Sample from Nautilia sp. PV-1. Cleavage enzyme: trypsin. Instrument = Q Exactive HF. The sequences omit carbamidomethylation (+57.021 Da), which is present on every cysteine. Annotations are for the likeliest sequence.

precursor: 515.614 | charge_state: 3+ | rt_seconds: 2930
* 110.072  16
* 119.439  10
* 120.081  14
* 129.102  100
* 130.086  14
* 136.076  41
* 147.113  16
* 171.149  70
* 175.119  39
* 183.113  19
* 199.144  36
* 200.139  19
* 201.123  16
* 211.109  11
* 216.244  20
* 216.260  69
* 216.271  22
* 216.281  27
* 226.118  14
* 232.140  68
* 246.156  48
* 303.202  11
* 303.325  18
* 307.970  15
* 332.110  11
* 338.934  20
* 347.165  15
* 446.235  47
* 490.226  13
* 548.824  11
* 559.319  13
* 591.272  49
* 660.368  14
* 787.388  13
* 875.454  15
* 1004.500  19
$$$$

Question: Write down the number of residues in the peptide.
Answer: The peptide has 14 residues.

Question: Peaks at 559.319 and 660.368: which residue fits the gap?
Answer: They sit 101.049 apart, and that matches threonine (T) (residue mass 101.048).

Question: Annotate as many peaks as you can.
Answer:
171.15,a2+
232.14,y2+
446.24,y4+
175.12,y1+
199.14,b2+
1004.50,y9+
347.17,y3+
875.45,y8+
660.37,y6+
559.32,y5+

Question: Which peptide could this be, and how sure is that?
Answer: {"VVVDKENTTIVDGR": "very strong, 99%"}